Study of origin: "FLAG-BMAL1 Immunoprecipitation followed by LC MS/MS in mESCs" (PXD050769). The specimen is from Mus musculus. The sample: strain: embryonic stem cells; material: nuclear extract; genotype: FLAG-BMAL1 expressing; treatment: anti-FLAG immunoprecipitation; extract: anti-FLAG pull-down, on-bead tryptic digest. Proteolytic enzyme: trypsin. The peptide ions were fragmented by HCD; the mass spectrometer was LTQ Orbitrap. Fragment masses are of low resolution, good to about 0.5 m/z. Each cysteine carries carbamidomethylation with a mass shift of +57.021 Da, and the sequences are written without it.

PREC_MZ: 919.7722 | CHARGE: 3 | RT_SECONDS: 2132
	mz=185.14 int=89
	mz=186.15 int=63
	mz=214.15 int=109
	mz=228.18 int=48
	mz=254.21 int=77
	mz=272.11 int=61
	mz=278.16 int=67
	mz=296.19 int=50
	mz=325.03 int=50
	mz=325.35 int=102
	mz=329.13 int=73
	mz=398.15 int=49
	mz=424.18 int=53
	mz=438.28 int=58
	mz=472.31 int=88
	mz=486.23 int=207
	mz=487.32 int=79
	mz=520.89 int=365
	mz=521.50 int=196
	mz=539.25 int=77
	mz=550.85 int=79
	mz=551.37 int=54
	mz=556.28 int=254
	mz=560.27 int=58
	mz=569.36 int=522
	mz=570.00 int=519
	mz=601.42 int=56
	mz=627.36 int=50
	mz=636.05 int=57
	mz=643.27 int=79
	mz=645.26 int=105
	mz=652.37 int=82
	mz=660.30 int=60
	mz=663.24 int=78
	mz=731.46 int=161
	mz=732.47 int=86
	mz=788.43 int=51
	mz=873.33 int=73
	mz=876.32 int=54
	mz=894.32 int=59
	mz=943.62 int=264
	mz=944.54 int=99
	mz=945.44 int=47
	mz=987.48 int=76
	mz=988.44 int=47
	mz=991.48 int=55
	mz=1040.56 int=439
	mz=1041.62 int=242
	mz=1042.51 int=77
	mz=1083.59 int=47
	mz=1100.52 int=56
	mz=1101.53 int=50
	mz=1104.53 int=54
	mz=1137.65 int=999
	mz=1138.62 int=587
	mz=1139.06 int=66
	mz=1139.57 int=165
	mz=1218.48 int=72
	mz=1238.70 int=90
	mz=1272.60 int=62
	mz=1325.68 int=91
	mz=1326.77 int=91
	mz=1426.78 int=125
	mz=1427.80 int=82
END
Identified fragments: 660.30 = y7 | 731.46 = y8 | 943.62 = y10 | 472.31 = y10++ | 1040.56 = y11 | 520.89 = y11++ | 1137.65 = y12 | 569.36 = y12++ | 1238.70 = y13 | 1325.68 = y14 | 1426.78 = y15 | 329.13 = b4 | 894.32 = b10 | 991.48 = b11 | 1104.53 = b12 | 1218.48 = b13 | 556.28 = y6-NH3 | 214.15 = b3-H2O | 398.15 = b5-H2O | 645.26 = b7-H2O | 876.32 = b10-H2O | 486.23 = y5 or b6-NH3 | 732.47 = y8 13C | 944.54 = y10 13C | 1041.62 = y11 13C | 1138.62 = y12 13C | 1326.77 = y14 13C | 1427.80 = y15 13C
Best candidate: GSSPSSCGSSPLNITSTPPPDASSPGGKK, probability 99%
Modified residues: only the fixed ones | Intensity explained: 65% | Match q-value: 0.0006 | Precursor neutral mass: 2756.295 Da | Residues the ladder does not order: G1-P4, S5-S10, P20-D21, S23-K29